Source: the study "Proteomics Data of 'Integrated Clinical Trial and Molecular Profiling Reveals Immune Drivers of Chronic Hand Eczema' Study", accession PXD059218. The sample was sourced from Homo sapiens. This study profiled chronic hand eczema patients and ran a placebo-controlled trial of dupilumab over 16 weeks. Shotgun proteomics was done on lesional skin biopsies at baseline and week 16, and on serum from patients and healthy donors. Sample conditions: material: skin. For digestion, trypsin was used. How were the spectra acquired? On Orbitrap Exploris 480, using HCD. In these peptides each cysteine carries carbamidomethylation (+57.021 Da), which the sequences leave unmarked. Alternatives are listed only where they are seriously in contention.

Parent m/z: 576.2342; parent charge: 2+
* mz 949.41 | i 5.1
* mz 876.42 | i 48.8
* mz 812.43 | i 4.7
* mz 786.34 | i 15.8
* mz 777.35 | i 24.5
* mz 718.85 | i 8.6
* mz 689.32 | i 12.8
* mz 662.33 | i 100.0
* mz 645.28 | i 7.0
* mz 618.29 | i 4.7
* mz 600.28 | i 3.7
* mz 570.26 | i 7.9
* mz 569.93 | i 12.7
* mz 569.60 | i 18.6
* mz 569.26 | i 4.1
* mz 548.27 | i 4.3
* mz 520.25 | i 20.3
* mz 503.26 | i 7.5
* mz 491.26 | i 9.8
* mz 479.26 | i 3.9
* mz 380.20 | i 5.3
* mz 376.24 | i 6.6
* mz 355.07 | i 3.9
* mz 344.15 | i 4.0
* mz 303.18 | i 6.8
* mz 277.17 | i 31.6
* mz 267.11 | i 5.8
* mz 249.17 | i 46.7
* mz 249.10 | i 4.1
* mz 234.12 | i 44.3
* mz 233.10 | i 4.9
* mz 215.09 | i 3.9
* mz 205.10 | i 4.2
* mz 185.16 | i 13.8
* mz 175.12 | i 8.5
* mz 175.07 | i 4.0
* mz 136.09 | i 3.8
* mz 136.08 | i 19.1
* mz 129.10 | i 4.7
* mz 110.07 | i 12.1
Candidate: DSYGEDYFR (0.90)
Molecular formula: C51H66N12O19
Monoisotopic mass: 1150.4567 Da
Precursor error: -2.5 ppm
Intensity explained: 10%
Cleavages seen: 4 of 8
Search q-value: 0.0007
Organism: Homo sapiens
Residues the ladder does not order: D1-S2, G4-E5, D6-F8
Matched peaks:
175.12  y1
600.28  y4
786.34  y6
949.41  y7
175.07  a2
136.08  immonium Y